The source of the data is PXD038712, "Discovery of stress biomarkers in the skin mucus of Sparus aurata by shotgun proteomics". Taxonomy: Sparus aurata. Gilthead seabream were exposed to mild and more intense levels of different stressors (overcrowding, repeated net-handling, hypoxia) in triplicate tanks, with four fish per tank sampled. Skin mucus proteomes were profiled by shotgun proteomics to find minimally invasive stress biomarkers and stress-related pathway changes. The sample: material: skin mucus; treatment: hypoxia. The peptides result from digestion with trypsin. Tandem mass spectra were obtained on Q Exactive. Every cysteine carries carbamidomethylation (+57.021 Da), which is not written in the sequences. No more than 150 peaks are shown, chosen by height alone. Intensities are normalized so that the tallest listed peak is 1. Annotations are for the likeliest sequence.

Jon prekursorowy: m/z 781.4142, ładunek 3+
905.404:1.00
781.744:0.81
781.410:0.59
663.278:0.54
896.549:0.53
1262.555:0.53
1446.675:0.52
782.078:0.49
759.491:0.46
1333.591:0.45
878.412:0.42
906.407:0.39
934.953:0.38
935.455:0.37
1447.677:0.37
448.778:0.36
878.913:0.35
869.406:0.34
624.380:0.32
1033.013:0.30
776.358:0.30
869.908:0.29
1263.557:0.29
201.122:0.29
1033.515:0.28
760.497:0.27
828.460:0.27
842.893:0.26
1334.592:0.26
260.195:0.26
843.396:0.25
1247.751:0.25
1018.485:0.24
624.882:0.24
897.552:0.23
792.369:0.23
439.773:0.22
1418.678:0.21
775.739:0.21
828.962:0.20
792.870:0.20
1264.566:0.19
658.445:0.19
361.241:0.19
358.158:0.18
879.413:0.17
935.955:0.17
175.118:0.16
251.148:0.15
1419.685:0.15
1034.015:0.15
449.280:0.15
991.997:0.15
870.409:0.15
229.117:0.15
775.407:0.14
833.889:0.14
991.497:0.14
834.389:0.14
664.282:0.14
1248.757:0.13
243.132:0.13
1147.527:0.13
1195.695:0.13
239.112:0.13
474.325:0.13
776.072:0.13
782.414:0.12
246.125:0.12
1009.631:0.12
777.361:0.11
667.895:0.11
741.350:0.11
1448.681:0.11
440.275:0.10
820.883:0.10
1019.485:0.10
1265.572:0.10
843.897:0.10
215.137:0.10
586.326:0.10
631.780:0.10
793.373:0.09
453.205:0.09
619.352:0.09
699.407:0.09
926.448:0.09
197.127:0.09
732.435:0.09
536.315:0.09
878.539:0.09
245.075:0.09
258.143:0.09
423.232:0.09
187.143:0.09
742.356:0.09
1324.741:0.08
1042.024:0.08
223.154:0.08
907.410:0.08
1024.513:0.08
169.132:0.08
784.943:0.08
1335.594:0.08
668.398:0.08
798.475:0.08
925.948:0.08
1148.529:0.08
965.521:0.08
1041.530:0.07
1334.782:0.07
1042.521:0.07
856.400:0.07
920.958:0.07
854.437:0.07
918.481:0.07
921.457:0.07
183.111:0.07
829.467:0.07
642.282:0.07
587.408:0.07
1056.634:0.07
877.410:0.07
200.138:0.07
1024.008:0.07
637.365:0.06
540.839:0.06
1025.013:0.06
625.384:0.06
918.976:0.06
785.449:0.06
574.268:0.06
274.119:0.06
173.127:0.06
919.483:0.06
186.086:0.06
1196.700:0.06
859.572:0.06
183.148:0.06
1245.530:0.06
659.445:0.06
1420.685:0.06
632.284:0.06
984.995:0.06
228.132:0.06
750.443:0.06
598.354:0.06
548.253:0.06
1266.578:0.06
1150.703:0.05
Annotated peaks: {"260.20": "y2 +LK", "361.24": "y3 +T", "474.33": "y4 +L", "587.41": "y5 +I", "658.45": "y6 +A", "759.49": "y7 +T", "896.55": "y8 +H", "448.78": "y8++", "1009.63": "y9 +I", "540.84": "y10++ +A", "1195.70": "y11 +D", "598.35": "y11++", "1324.74": "y12 +E", "548.25": "b4", "663.28": "b5 +D", "776.36": "b6 +L", "905.40": "b7 +E", "453.21": "b7++", "1018.49": "b8 +L", "1147.53": "b9 +E", "574.27": "b9++", "1262.56": "b10 +D", "631.78": "b10++", "1333.59": "b11 +A", "1446.68": "b12 +I", "792.37": "b13++ +H", "842.89": "b14++ +T", "878.41": "b15++ +A", "934.95": "b16++ +I", "991.50": "b17++ +L", "878.54": "y8-H2O", "439.77": "y8-H2O++", "1245.53": "b10-NH3", "833.89": "b14-H2O++", "869.41": "b15-H2O++", "925.95": "b16-H2O++", "1033.01": "b18-H2O++", "877.41": "a7", "1418.68": "a12", "775.41": "prec-H2O+++", "781.41": "prec+++", "187.14": "internal LT-CO", "197.13": "internal LT-H2O", "201.12": "internal DL-CO", "215.14": "internal LT", "223.15": "internal IH-CO", "229.12": "internal DL", "239.11": "internal HT", "243.13": "internal LE", "245.08": "internal ED", "251.15": "internal IH", "358.16": "internal DLE", "423.23": "internal AIHT", "440.28": "y8-H2O++ 13C", "449.28": "y8++ 13C", "632.28": "b10++ 13C", "659.45": "y6 13C", "664.28": "b5 13C", "760.50": "y7 13C", "775.74": "prec-H2O+++ 13C", "776.07": "prec-H2O+++ 13C2", "777.36": "b6 13C", "781.74": "prec+++ 13C", "782.08": "prec+++ 13C2", "782.41": "prec+++ 13C3", "792.87": "b13++ 13C", "793.37": "b13++ 13C2", "834.39": "b14-H2O++ 13C", "843.40": "b14++ 13C", "843.90": "b14++ 13C2", "869.91": "b15-H2O++ 13C", "870.41": "b15-H2O++ 13C2", "878.91": "b15++ 13C", "879.41": "b15++ 13C2", "897.55": "y8 13C", "906.41": "b7 13C", "907.41": "b7 13C2", "926.45": "b16-H2O++ 13C", "935.46": "b16++ 13C", "935.96": "b16++ 13C2", "992.00": "b17++ 13C", "1019.49": "b8 13C", "1033.52": "b18-H2O++ 13C", "1034.02": "b18-H2O++ 13C2", "1148.53": "b9 13C", "1196.70": "y11 13C", "1263.56": "b10 13C", "1264.57": "b10 13C2", "1265.57": "b10 13C3", "1334.59": "b11 13C", "1335.59": "b11 13C2", "1419.69": "a12 13C", "1420.69": "a12 13C2", "1447.68": "b12 13C", "1448.68": "b12 13C2"}
Putative IDs:
* RYNNDLELEDAIHTAILTLK (confidence 99%)
Modified residues: none
Calculated monoisotopic mass: 2341.2278 Da
Error: -3.0 ppm
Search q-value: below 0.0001
Source protein: Proteasome subunit alpha type-2 (PSMA2, A0A671W6H0)
Observed mass: 2341.221 Da
Residues the ladder does not order: R1-N4, L19-K20